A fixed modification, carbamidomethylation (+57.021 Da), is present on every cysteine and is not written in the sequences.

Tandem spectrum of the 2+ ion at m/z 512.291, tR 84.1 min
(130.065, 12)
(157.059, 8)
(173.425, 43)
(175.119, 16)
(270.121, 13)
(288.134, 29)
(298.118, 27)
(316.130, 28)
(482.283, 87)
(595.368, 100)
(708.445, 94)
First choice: EWLLGLHR (near certain, 99%)
Calculated monoisotopic mass: 1022.5661 Da
Explained intensity: 83%
Backbone bonds with an ion: 4 of 7
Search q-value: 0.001
Organism: Homo sapiens
Precursor neutral mass: 1022.567 Da
Order not shown by the fragments: E1-W2, G5-H7
Assignments: y1 at 175.119 | a2 at 288.134 | b2-H2O at 298.118 | b2 at 316.130 | y4 at 482.283 | y5 at 595.368 | y6 at 708.445

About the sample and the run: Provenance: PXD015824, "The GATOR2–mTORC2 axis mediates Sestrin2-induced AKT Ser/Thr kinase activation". organism=Homo sapiens. Sample details: strain: HepG2; material: cell lysate; extract: anti-Flag pull-down; time: 24 h after adenovirus. Proteins were proteolysed with trypsin. The mass spectrometer used was Orbitrap Fusion, with HCD as the fragmentation method.